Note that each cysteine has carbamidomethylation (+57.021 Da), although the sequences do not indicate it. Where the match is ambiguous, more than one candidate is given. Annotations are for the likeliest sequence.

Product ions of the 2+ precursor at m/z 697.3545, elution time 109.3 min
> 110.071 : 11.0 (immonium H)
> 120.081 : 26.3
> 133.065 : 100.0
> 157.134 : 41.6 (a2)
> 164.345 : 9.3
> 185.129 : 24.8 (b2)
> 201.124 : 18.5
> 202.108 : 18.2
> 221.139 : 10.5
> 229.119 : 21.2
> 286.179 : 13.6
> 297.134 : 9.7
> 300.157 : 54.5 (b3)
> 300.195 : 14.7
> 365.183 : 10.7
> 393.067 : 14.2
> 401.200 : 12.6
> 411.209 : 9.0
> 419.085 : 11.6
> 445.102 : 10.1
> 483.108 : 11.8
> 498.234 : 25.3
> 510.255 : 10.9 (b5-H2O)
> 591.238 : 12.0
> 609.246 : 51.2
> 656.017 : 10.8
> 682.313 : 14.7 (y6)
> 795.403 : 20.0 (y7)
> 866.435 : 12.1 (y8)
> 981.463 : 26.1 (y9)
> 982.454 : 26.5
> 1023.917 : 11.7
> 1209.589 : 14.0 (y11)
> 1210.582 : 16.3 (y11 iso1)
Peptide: ALDLDALDNSHPI - almost certain, 99%
Calculated monoisotopic mass: 1392.6885 Da
Mass error: +4.3 ppm
Intensity explained: 35%
Backbone bonds with an ion: 6 of 12
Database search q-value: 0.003
Species: Danio rerio
Measured neutral mass: 1392.694 Da
Cleavage: one end was not made by the enzyme
Order taken from the database: A1-L2, D8-I13

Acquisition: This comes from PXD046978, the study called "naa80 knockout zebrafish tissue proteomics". Origin (species): Danio rerio. The sample: material: gut; genotype: wild type. Peptides were produced with trypsin as the protease. The spectra come from Orbitrap Exploris 480, and fragmentation was by HCD.